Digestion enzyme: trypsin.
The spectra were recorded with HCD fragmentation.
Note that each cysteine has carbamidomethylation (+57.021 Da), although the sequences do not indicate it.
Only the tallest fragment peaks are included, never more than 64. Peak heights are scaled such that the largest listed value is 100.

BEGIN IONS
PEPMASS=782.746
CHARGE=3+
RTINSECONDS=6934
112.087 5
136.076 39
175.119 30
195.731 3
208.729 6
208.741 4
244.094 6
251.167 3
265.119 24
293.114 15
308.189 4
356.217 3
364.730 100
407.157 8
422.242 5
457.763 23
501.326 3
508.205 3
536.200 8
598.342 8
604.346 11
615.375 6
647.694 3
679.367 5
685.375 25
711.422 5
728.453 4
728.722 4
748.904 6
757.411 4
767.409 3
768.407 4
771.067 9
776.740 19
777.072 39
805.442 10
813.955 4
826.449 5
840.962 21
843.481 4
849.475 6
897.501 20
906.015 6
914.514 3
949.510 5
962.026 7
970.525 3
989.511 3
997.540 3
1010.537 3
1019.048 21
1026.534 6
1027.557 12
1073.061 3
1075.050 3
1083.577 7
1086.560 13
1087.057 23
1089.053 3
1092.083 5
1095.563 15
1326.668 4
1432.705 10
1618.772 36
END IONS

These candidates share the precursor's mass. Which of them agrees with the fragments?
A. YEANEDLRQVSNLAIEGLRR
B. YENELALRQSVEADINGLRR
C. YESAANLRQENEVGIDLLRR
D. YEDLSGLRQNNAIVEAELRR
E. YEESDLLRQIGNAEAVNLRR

Choice B (YENELALRQSVEADINGLRR). Count of matched b and y ions: 7 for A, 25 for B, 5 for C, 5 for D and 8 for E.

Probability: 99%
Peak assignments: y1 (175.12) | y4 (501.33) | y4(2+) (251.17) | y5 (615.38) | y5(2+) (308.19) | y6 (728.45) | y6(2+) (364.73) | y7 (843.48) | y7(2+) (422.24) | y8 (914.51) | y8(2+) (457.76) | y12(2+) (679.37) | y13(2+) (757.41) | y14(2+) (813.96) | y15(2+) (849.48) | y16(2+) (906.02) | y18(2+) (1027.56) | y18(3+) (685.38) | y19(2+) (1092.08) | b2 (293.11) | b3 (407.16) | b4 (536.20) | b8 (989.51) | b12 (1432.71) | b14 (1618.77) | b19(2+) (1086.56) | y5-17 (598.34) | y6-17 (711.42) | y6-17(2+) (356.22) | y7-17 (826.45) | y9-17 (1026.53) | y13-17(2+) (748.90) | y14-17(2+) (805.44) | y15-17(2+) (840.96) | y17-17(2+) (962.03) | y18-17(2+) (1019.05) | y19-17(2+) (1083.58) | a2 (265.12) | a4 (508.21) | p-18(3+) (776.74) | p-17(3+) (777.07) | internal EN (244.09) | immonium R-17 (112.09) | immonium Y (136.08) | b19(2+) iso1 (1087.06)